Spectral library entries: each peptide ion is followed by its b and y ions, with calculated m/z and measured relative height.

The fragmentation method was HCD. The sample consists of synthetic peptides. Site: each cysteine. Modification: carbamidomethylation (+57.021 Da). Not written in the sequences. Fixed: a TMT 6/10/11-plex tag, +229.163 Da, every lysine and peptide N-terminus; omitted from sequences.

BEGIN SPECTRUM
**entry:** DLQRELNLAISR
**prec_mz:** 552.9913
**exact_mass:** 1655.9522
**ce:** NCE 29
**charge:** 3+
175.119, 67 <y1>;
262.151, 9 <y2>;
345.197, 55 <b1>;
371.724, 41 <b4 2+>;
375.235, 19 <y3>;
436.245, 18 <b5 2+>;
446.272, 36 <y4>;
458.281, 21 <b2>;
492.787, 9 <b6 2+>;
549.809, 39 <b7 2+>;
559.356, 32 <y5>;
586.340, 17 <b3>;
600.346, 8 <y10 2+>;
606.351, 33 <b8 2+>;
641.869, 100 <b9 2+>;
656.888, 93 <y11 2+>;
673.399, 32 <y6>;
698.411, 59 <b10 2+>;
741.927, 47 <b11 2+>;
742.441, 42 <b4>;
786.483, 19 <y7>
END SPECTRUM

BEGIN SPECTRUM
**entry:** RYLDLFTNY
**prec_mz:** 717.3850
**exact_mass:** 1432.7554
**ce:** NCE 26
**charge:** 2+
182.081, 5 <y1>;
296.124, 16 <y2>;
389.226, 33 <b4 2+>;
397.172, 12 <y3>;
445.768, 8 <b5 2+>;
519.303, 18 <b6 2+>;
544.240, 4 <y4>;
569.827, 34 <b7 2+>;
626.848, 100 <b8 2+>;
657.324, 9 <y5>;
662.419, 4 <b3>;
777.446, 34 <b4>;
890.530, 12 <b5>;
1037.598, 30 <b6>;
1138.646, 24 <b7>;
1252.689, 7 <b8>
END SPECTRUM

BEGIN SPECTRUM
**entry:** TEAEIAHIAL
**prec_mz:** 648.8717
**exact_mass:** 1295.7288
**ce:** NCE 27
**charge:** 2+
316.223, 1 <y3>;
453.282, 4 <y4>;
491.264, 100 <b7 2+>;
524.319, 1 <y5>;
547.806, 53 <b8 2+>;
583.324, 42 <b9 2+>;
660.340, 4 <b4>;
773.424, 5 <b5>;
844.461, 23 <b6>;
981.520, 3 <b7>
END SPECTRUM

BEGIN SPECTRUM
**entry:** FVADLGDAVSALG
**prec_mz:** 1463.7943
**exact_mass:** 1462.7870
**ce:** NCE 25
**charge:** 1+
377.239, 9 <b1>;
476.307, 15 <b2>;
547.344, 18 <b3>;
662.371, 61 <b4>;
775.455, 33 <b5>;
832.477, 12 <b6>;
947.504, 72 <b7>;
1018.541, 51 <b8>;
1117.609, 100 <b9>;
1204.641, 37 <b10>;
1275.678, 40 <b11>;
1388.762, 69 <b12>
END SPECTRUM